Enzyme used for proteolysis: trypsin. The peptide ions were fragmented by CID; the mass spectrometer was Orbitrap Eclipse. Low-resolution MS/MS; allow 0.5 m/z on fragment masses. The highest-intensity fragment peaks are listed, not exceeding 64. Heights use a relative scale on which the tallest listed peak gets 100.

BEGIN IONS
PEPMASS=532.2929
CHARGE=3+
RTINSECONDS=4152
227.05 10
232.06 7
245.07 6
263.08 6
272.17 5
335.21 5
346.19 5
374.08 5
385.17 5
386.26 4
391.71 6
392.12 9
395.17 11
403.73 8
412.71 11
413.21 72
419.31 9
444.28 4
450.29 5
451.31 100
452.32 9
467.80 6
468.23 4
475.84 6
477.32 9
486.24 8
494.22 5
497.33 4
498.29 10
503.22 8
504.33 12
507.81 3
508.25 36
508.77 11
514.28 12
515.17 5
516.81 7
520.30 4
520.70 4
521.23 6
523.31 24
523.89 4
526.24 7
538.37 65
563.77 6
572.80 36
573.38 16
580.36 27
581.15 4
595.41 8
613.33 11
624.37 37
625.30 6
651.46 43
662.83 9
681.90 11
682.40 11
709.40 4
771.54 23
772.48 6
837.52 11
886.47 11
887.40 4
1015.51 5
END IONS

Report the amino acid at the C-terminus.
That is lysine (K).

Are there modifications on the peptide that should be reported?
Yes. Modification list: a TMTpro tag on the N-terminus and a TMTpro tag on K8.

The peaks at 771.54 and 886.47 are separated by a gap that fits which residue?
The spacing comes out at 114.93. That corresponds to aspartate (D), residue mass 115.03.

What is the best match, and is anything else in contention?
[TMTpro]-YGVFDEEK[TMTpro] [confident, 99%]

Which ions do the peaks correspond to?
- y_4^2, 413.21
- y_1, 451.31
- y_1 M+1, 452.32
- b_1, 468.23
- y_5-H2O^2, 477.32
- y_5^2, 486.24
- a_2, 497.33
- b_6^2, 508.25
- b_7^2, 572.80
- y_2, 580.36
- b_3, 624.37
- b_3 M+1, 625.30
- y_3, 709.40
- b_4, 771.54
- b_4 M+1, 772.48
- b_5, 886.47
- b_5 M+1, 887.40
- b_6, 1015.51

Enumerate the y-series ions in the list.
y1, y2, y3, y4 and y5.

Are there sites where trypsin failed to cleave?
None.

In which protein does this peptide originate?
Alkyl hydroperoxide reductase E (KY5_2445c, A0A291Q7J0), residues 108 to 115.